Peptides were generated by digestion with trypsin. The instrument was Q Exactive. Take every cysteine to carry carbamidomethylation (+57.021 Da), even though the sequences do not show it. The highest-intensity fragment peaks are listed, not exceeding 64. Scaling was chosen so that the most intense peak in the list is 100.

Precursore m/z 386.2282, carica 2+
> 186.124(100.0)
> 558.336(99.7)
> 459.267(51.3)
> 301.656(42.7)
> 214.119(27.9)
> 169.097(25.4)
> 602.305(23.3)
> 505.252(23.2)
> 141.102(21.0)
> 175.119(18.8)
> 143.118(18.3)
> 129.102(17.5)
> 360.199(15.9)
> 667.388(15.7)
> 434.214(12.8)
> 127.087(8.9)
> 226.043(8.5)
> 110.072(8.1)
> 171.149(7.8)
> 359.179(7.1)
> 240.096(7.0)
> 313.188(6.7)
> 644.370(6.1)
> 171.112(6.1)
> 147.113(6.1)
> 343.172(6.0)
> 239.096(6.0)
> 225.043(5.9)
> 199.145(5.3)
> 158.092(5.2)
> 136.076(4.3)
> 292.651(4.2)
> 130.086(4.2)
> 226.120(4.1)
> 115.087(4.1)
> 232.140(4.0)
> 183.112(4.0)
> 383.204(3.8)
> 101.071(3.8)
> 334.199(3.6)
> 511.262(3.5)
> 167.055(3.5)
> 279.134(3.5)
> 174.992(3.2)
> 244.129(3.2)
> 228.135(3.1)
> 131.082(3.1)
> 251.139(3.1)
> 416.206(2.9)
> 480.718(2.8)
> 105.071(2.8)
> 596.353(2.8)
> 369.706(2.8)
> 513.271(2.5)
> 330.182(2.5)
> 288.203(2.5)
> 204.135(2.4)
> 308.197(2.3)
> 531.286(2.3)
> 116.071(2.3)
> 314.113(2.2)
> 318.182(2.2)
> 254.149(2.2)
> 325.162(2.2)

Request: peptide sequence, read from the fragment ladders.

Converting the precursor at m/z 386.2282 (2+) to neutral mass gives 770.442 Da.

y series, reading in from the C-terminus, initial value water plus a proton (19.018):
y1 175.119: +156.101 = R
y2 232.140: +57.021 = G
y3 360.199: +128.059 = Q
y4 459.267: +99.068 = V
y5 558.336: +99.069 = V
The last y ion falls 213.11 short of MH+, which corresponds to maybe G + R, or N + V; order not shown

b ladder as read from the N-terminus, with a proton (1.007) as the base:
b2 214.119: +213.112 = maybe G + R, or N + V; order not shown
b3 313.188: +99.069 = V

From these steps alone: <213.112>VVQGR.

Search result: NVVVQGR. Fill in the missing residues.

213.112 = NV (calculated 213.111)
The whole peptide comes to 770.440 Da, against 770.442 measured.

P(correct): 99%
Labelled peaks: y1 175.12, y2 232.14, y3 360.20, y4 459.27, y5 558.34, b2 214.12, b3 313.19, y1-NH3 158.09, y3-NH3 343.17, a2 186.12, internal VV-CO 171.15, internal VV 199.15, internal VQ 228.14, Q immonium 101.07